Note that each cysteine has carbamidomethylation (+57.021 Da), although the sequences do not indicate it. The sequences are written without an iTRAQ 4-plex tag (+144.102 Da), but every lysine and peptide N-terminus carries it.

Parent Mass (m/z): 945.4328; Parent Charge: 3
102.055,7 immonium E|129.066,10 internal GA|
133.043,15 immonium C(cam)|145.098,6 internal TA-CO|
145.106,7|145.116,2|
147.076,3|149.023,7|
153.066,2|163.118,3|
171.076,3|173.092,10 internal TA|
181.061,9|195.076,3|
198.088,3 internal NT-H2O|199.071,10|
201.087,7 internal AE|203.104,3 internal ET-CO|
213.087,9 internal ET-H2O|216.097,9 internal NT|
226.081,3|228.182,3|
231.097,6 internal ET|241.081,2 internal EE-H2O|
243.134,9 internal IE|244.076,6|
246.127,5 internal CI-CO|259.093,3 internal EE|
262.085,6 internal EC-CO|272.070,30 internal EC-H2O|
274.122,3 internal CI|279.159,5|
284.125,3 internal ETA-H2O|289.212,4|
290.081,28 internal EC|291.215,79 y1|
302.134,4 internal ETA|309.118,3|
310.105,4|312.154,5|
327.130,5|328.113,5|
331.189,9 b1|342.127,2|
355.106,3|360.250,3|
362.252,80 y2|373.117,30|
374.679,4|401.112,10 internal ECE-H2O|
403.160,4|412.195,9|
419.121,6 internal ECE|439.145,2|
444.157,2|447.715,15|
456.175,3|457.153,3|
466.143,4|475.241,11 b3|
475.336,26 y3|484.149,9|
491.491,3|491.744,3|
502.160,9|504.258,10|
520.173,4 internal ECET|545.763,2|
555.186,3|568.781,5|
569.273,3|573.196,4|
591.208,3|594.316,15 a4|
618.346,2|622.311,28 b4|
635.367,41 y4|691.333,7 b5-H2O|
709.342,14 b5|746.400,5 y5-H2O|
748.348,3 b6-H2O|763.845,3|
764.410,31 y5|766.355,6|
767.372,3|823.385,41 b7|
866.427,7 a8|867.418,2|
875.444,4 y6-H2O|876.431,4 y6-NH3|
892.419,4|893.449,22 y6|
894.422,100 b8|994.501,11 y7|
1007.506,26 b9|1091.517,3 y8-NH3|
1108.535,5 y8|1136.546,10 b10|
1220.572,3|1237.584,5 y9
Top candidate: WSGFSGGAIECETAENTEECIAK
Assignment confidence: 0.99
Mods: only the fixed ones | Molecular formula: C114[13C]6H184N30[15N]2O43S2 | Theoretical neutral mass: 2833.2778 Da | Backbone bonds with an ion: 17 of 22 | Protein match: Serotransferrin (TF, Q29443) | Position in protein: 380-402 | Measured neutral mass: 2833.277 Da

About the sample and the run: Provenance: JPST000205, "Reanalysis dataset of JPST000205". This sample is of Homo sapiens origin. Quantitative proteomics comparing a metastatic clone of the colorectal cancer cell line HCT116 with its non-metastatic parent clone. Samples were iTRAQ 4-plex labelled (metastatic: 116/117. The sample: strain: HCT116; material: cells; health: colorectal cancer; itraq mix: metastatic clone (116, 117) vs non-metastatic parent clone (114, 115). The proteins had been digested by trypsin. The instrument used was LTQ Orbitrap Velos.